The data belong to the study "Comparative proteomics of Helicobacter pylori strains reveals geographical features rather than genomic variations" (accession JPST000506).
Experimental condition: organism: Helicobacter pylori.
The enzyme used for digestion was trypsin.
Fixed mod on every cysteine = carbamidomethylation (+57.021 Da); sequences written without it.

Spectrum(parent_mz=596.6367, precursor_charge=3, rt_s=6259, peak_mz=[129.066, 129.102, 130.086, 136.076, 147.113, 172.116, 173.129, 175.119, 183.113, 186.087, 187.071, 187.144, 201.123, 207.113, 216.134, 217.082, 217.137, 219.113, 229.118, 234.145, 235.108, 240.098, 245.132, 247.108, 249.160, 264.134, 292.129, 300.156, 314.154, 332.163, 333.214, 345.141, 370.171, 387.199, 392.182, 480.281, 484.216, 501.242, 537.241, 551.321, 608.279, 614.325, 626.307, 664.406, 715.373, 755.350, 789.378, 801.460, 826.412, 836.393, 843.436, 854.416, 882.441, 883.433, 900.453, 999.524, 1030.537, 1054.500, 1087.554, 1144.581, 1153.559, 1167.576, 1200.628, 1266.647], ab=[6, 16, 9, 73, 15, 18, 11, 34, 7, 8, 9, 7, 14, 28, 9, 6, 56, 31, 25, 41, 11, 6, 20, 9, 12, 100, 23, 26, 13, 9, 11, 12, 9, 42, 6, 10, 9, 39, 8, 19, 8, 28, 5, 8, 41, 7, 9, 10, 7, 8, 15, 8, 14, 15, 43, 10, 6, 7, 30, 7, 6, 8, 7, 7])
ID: MLSLSEQVGQTLNPDR
Match probability: 99%
Theoretical neutral mass: 1786.8883 Da | Error: -0.0 ppm | Intensity explained: 37% | Bond coverage: 10 of 15 | Taxon: Helicobacter pylori | Neutral mass: 1786.888 Da | Order taken from the database: M1-L2, L4-Q7, P14-D15
Fragment matches: y1+ at 175.119, a2+ at 217.137, b2+ at 245.132, b3-H2O+ at 314.154, b3+ at 332.163, int. SEQ at 345.141, y3-NH3+ at 370.171, y3+ at 387.199, y4-NH3+ at 484.216, y4+ at 501.242, y5+ at 614.325, y6+ at 715.373, b7+ at 789.378, y7-NH3+ at 826.412, y7+ at 843.436, y8-H2O+ at 882.441, y8-NH3+ at 883.433, y8+ at 900.453, y9+ at 999.524